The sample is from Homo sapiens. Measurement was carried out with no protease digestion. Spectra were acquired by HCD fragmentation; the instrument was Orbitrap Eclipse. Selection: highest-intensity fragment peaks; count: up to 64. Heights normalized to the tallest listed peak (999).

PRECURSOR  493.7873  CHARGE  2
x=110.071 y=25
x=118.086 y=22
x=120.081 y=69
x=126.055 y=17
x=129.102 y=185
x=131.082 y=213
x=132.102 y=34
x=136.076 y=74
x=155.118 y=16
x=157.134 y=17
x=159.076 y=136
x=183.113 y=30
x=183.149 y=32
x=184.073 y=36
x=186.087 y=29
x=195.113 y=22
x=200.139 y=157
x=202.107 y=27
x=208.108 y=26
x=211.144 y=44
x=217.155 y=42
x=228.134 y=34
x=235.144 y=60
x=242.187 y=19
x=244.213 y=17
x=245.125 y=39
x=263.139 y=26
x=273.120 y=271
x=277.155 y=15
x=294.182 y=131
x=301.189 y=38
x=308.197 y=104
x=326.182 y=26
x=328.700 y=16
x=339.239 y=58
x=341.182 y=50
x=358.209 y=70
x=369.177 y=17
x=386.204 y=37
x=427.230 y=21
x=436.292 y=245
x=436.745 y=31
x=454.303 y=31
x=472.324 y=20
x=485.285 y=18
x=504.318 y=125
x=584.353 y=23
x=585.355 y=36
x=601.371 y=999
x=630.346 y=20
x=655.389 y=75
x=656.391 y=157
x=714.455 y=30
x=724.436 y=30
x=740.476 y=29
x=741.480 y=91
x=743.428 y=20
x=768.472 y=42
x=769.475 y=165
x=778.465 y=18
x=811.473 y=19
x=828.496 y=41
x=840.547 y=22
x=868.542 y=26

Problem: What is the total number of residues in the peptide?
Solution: 9 residues.

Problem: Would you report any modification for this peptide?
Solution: No modification to report.

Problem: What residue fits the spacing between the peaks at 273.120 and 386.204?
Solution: The step is 113.084; leucine or isoleucine (L/I) has residue mass 113.084 and matches it.

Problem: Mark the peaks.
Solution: imm. F 120.081, a2 131.082, b2 159.076, IP-CO internal 183.149, AN internal 186.087, PP internal 195.113, NI-CO internal 200.139, IP internal 211.144, NI internal 228.134, LK internal 242.187, a3 245.125, b3 273.120, y2-NH3 277.155, y2 294.182, y5²⁺ 301.189, IPP internal 308.197, PLK internal 339.239, a4 358.209, b4-NH3 369.177, b4 386.204, PPLK internal 436.292, y4 504.318, y5 601.371, y6 714.455, y7-NH3 811.473, y7 828.496

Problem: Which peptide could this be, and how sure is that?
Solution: SANIPPLKF
ID confidence: 0.99

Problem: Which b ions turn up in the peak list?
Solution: b2, b3 and b4.